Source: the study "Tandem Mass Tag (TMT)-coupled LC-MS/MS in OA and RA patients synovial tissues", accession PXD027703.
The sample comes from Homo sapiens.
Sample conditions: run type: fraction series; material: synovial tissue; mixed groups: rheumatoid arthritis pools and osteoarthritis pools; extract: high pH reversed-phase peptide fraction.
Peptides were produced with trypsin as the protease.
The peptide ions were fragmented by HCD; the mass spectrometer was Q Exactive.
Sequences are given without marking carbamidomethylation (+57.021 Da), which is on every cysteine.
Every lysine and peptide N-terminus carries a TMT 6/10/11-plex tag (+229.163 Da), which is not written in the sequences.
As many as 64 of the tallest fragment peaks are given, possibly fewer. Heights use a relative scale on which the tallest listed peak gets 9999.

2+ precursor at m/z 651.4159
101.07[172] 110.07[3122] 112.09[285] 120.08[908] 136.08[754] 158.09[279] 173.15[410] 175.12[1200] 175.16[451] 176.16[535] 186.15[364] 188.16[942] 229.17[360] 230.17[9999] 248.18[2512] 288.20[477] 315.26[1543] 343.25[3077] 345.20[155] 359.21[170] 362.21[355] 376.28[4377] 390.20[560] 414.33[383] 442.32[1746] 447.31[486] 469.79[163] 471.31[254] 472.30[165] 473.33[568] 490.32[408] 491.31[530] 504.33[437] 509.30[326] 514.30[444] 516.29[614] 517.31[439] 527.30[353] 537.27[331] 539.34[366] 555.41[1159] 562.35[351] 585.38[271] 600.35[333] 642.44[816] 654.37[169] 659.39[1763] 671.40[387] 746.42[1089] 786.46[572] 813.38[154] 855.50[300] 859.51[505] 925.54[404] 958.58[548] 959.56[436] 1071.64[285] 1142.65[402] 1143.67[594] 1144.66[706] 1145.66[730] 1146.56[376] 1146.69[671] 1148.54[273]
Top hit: LQEALAAK (0.99)
Molecular formula: C53[13C]8H106N12[15N]2O16
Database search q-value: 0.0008
Species: Homo sapiens
Precursor neutral mass: 1300.817 Da
Order not fixed by the main ion series: L5-A6
Matched peaks:
101.07[172] [Q immonium] 110.07[3122] [?] 112.09[285] [?] 120.08[908] [?] 136.08[754] [?] 158.09[279] [?] 173.15[410] [?] 175.12[1200] [?] 175.16[451] [?] 176.16[535] [?] 186.15[364] [?] 188.16[942] [?] 229.17[360] [?] 230.17[9999] [whole tag] 248.18[2512] [?] 288.20[477] [?] 315.26[1543] [a1] 343.25[3077] [b1] 345.20[155] [?] 359.21[170] [?] 362.21[355] [?] 376.28[4377] [y1] 390.20[560] [?] 414.33[383] [?] 442.32[1746] [?] 447.31[486] [y2] 469.79[163] [?] 471.31[254] [b2] 472.30[165] [?] 473.33[568] [?] 490.32[408] [?] 491.31[530] [?] 504.33[437] [?] 509.30[326] [?] 514.30[444] [?] 516.29[614] [?] 517.31[439] [?] 527.30[353] [?] 537.27[331] [?] 539.34[366] [?] 555.41[1159] [?] 562.35[351] [?] 585.38[271] [?] 600.35[333] [b3] 642.44[816] [?] 654.37[169] [b4-NH3] 659.39[1763] [?] 671.40[387] [b4] 746.42[1089] [?] 786.46[572] [?] 813.38[154] [?] 855.50[300] [b6] 859.51[505] [?] 925.54[404] [?] 958.58[548] [?] 959.56[436] [y7] 1071.64[285] [?] 1142.65[402] [?] 1143.67[594] [?] 1144.66[706] [?] 1145.66[730] [?] 1146.56[376] [?] 1146.69[671] [?] 1148.54[273] [?]